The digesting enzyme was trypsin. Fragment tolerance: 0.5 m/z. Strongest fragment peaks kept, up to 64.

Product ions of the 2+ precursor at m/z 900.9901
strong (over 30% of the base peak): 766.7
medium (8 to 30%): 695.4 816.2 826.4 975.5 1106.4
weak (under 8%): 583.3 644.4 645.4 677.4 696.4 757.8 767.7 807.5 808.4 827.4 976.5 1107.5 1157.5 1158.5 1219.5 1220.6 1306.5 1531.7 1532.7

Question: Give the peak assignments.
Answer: y(5) (644.4); y(5) iso1 (645.4); b(7)-H2O (677.4); b(7) (695.4); b(7) iso1 (696.4); y(13)(2+) (766.7); y(6) (807.5); b(8)-H2O (808.4); y(14)(2+) (816.2); b(8) (826.4); b(8) iso1 (827.4); y(8) (975.5); y(9) (1106.4); y(9) iso1 (1107.5); b(11) (1157.5); b(11) iso1 (1158.5); y(10) (1219.5); y(10) iso1 (1220.6); y(13) (1531.7); y(13) iso1 (1532.7)

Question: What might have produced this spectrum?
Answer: AVVPQSIMPAYPWLTK
Reliability: 0.99

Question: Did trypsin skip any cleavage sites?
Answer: No missed cleavages.

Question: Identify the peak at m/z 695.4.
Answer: The peak at m/z 695.4 is b(7): the first 7 residues (AVVPQSI), charge 1+.

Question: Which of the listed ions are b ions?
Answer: b7, b8 and b11.